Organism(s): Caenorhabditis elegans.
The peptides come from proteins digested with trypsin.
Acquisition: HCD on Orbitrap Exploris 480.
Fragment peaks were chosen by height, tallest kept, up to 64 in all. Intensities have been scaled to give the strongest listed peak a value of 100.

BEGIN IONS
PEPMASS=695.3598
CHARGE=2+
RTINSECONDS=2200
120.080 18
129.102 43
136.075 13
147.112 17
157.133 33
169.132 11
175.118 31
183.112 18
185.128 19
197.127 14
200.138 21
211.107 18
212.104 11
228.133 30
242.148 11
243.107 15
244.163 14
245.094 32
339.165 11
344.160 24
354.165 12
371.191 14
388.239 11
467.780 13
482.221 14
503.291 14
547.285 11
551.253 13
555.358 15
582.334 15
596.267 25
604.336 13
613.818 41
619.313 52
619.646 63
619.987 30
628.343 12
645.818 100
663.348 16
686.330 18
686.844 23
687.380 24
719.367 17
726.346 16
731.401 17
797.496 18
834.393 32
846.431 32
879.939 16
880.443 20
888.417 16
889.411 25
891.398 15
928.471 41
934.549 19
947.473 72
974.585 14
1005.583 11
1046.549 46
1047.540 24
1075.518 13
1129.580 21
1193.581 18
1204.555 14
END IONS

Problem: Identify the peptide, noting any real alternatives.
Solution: VPM(+15.99)VTDALATAER - 90%

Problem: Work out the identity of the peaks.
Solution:
m/z 169.132: a2
m/z 175.118: y1
m/z 197.127: b2
m/z 344.160: b3
m/z 371.191: int. DALA
m/z 547.285: y5
m/z 613.818: y12-CH4SO++
m/z 645.818: y12++
m/z 686.844: precursor-NH3++
m/z 731.401: y7
m/z 846.431: y8
m/z 947.473: y9
m/z 1046.549: y10
m/z 1129.580: y11-CH4SO
m/z 1193.581: y11

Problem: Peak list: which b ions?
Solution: b2 and b3.

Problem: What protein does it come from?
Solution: ANK_REP_REGION domain-containing protein (CELE_F45F2.10, Q22974), residues 726 to 738.

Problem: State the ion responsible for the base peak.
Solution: mz=645.818; ion=y12++; description=the last 12 residues (PMVTDALATAER), charge 2+